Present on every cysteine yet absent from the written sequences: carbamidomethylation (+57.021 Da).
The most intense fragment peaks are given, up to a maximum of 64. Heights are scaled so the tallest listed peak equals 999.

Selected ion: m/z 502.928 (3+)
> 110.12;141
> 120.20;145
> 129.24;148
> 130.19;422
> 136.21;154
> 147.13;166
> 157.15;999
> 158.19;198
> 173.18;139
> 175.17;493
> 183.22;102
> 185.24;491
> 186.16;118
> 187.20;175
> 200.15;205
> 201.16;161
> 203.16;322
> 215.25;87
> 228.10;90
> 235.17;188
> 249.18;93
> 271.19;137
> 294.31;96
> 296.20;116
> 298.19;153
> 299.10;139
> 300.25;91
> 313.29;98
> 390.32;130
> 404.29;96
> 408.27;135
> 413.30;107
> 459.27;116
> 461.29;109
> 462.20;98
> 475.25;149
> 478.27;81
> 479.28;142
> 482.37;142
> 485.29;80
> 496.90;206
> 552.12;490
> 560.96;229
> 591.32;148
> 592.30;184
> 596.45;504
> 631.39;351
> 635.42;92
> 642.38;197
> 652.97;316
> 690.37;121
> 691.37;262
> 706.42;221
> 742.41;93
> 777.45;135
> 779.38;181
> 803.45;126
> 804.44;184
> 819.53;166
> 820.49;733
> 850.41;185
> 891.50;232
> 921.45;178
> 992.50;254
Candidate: TTLAQAAAHYANFK - near certain, 99%
Modifications: none
Elemental formula: C68H103N19O20
Theoretical neutral mass: 1505.7627 Da
Matched intensity: 31%
Cleavages seen: 12 of 13
Peaks accounted for: 596.45 (y(11)^2), 175.17 (a(2)), 203.16 (b(2)), 652.97 (y(12)^2), 992.50 (y(9)), 560.96 (y(10)^2), 642.38 (y(5)), 850.41 (y(7)), 779.38 (y(6)), 921.45 (y(8)), 147.13 (y(1)), 136.21 (imm. Y), 298.19 (b(3)-18), 120.20 (imm. F), 479.28 (y(4)), 110.12 (imm. H), 408.27 (y(3)), 461.29 (y(8)^2 or y(4)-18), 294.31 (y(2))

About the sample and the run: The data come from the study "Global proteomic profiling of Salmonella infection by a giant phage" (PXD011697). organism=Salmonella phage SPN3US. Sample details: material: cells; medium: M9CA medium with glucose. The sample was digested using trypsin. Analysis was carried out on Orbitrap Fusion Lumos. Fragments were measured at unit resolution, so match them within 0.5 m/z.